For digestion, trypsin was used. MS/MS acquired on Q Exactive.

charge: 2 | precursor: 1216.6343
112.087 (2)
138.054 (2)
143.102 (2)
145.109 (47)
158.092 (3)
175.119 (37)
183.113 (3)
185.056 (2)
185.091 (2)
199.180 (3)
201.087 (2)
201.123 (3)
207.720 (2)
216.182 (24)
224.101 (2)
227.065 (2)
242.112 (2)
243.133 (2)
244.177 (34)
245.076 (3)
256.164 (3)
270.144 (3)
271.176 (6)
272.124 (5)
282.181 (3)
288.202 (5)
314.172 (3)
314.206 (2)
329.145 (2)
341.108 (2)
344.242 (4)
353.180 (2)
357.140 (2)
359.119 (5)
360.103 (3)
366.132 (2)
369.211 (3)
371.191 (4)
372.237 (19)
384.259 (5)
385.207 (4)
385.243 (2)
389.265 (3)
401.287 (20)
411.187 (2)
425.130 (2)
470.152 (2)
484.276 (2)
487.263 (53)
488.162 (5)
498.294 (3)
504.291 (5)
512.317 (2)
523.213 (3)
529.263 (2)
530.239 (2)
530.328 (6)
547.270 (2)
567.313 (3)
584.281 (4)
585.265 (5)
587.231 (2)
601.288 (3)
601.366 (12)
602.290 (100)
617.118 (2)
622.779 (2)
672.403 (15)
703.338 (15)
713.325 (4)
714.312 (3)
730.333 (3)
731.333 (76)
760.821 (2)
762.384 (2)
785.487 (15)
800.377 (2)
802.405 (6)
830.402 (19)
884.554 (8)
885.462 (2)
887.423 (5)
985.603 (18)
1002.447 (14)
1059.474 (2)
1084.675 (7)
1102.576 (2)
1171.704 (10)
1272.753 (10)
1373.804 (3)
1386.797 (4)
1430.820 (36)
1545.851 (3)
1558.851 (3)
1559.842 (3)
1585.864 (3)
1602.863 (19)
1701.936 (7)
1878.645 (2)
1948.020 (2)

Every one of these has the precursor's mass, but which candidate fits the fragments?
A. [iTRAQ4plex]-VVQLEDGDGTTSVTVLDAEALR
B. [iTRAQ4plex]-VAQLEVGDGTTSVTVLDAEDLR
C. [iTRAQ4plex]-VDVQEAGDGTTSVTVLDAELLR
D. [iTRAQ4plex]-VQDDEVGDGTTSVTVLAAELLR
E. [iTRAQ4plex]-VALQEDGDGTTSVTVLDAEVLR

Pick D, [iTRAQ4plex]-VQDDEVGDGTTSVTVLAAELLR. Matched b and y ions per candidate: 3 for A, 3 for B, 6 for C, 26 for D and 3 for E.

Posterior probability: 99%
Peak annotations: 112.087: R-NH3 immonium | 145.109: whole tag | 158.092: y1-NH3 | 175.119: y1 | 183.113: internal VT-H2O | 201.087: internal AE | 201.123: internal VT | 216.182: a1 | 227.065: internal DE-H2O | 243.133: internal EL | 244.177: b1 | 245.076: internal DE | 256.164: internal LAA | 271.176: y2-NH3 | 272.124: internal VGD | 288.202: y2 | 314.172: internal AEL | 314.206: internal TVL | 329.145: internal VGDG | 344.242: a2 | 359.119: internal QDD | 360.103: internal DDE | 372.237: b2 | 384.259: y3-NH3 | 385.207: internal LAAE | 385.243: internal TVLA | 401.287: y3 | 487.263: b3 | 488.162: internal QDDE | 512.317: y4-H2O | 530.328: y4 | 584.281: b4-H2O | 585.265: b4-NH3 | 601.366: y5 | 602.290: b4 | 672.403: y6 | 703.338: a5 | 713.325: b5-H2O | 714.312: b5-NH3 | 731.333: b5 | 785.487: y7 | 802.405: a6 | 830.402: b6 | 884.554: y8 | 887.423: b7 | 985.603: y9 | 1002.447: b8 | 1059.474: b9 | 1084.675: y10 | 1171.704: y11 | 1272.753: y12 | 1373.804: y13 | 1430.820: y14 | 1545.851: y15 | 1602.863: y16 | 1701.936: y17